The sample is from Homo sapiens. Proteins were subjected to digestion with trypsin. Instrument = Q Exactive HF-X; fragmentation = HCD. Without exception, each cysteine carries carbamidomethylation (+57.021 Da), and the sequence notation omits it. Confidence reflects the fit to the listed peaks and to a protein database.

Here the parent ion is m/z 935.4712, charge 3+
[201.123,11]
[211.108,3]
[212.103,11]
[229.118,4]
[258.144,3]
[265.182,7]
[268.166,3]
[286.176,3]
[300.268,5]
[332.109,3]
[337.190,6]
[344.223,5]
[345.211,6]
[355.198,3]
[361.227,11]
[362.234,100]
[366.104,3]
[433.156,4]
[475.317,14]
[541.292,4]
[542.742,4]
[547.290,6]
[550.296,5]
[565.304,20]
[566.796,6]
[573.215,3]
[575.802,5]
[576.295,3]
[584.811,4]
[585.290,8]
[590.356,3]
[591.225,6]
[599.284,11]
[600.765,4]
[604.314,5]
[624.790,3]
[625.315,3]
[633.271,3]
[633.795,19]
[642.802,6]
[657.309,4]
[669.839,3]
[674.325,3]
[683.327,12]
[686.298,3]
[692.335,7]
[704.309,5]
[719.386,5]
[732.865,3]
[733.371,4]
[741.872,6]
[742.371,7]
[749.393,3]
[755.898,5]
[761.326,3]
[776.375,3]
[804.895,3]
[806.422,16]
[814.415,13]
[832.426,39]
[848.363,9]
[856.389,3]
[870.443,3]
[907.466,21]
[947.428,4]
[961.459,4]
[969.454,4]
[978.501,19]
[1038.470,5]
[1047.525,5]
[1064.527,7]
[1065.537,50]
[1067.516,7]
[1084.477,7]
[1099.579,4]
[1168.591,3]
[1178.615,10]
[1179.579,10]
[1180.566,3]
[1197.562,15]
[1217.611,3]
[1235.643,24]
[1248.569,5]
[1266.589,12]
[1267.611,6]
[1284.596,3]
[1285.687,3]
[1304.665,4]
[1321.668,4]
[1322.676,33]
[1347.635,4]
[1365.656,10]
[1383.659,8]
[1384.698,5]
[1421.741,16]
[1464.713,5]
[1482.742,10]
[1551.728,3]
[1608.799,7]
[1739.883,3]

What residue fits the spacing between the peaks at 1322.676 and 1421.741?
Gap 99.065: valine (V), residue mass 99.068.

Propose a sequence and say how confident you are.
#1 EVSSR[+6.0201]PST[+79.9663]PGLSVVSGISATSEDIPNK[+4.0251], probability 90%
#2 EVSSR[+6.0201]PS[+79.9663]TPGLSVVSGISATSEDIPNK[+4.0251], probability 5%
The fragments leave the site open.

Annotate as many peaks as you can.
201.123 is a2, 211.108 is b2-H2O, 212.103 is internal-PN, 229.118 is b2, 258.144 is internal-GLS, 265.182 is y2, 268.166 is internal-PGL, 286.176 is internal-SVV, 332.109 is internal-SED, 337.190 is internal-SSR[+6.0201], 344.223 is y3-H2O, 345.211 is y3-NH3, 355.198 is internal-PGLS, 362.234 is y3, 366.104 is internal-PST[+79.9663], 433.156 is internal-TSED, 475.317 is y4, 542.742 is b10^2, 547.290 is b5-H2O, 550.296 is b11-H3PO4^2, 565.304 is b5, 599.284 is b11^2, 633.795 is b12-H2O^2, 642.802 is b12^2, 683.327 is b13-H2O^2, 692.335 is b13^2, 719.386 is y6, 732.865 is b14-H2O^2, 733.371 is b14-H2O^2 isotope, 741.872 is b14^2, 742.371 is b14^2 isotope, 749.393 is b7, 776.375 is b15-H2O^2, 804.895 is b16-H2O^2, 806.422 is y7, 832.426 is b8-H3PO4, 870.443 is b17^2, 907.466 is y8, 978.501 is y9, 1047.525 is y10-H2O, 1065.537 is y10, 1084.477 is b10, 1099.579 is b11-H3PO4, 1178.615 is y11, 1197.562 is b11, 1235.643 is y12, 1266.589 is b12-H2O, 1284.596 is b12, 1285.687 is b13-H3PO4, 1304.665 is y13-H2O, 1322.676 is y13, 1365.656 is b13-H2O, 1383.659 is b13, 1421.741 is y14, 1464.713 is b14-H2O, 1482.742 is b14, 1739.883 is b17